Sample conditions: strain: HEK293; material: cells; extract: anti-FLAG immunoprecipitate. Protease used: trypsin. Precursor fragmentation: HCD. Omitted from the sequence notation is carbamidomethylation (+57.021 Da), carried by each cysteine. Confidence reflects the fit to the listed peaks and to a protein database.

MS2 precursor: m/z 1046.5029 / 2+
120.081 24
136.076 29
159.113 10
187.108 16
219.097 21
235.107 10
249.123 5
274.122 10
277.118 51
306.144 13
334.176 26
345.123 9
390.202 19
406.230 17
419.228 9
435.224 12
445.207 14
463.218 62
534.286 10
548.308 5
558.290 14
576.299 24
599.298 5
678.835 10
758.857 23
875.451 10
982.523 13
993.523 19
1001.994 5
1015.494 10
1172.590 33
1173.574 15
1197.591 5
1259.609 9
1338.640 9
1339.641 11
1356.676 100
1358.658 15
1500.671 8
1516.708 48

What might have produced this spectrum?
SVFEICPSPAENNIQGTTK
Estimated confidence: 99%
Also possible: -

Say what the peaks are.
immonium F = 120.081; a(2) = 159.113; b(2) = 187.108; internal FE-28 = 249.123; internal IC = 274.122; internal FE = 277.118; b(3) = 334.176; internal CPS = 345.123; internal FEI = 390.202; y(4) = 406.230; a(4) = 435.224; b(4)-18 = 445.207; b(4) = 463.218; y(5) = 534.286; a(5) = 548.308; b(5)-18 = 558.290; b(5) = 576.299; y(13)(2+) = 678.835; y(14)(2+) = 758.857; y(8) = 875.451; y(11) = 1172.590; y(13)-17 = 1339.641; y(13) = 1356.676; y(14) = 1516.708

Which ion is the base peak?
The peak at m/z 1356.676 is y(13): the last 13 residues (PSPAENNIQGTTK), charge 1+.

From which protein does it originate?
Methylcytosine dioxygenase TET2 (TET2, Q6N021), residues 327 to 345.

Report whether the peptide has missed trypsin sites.
None were missed.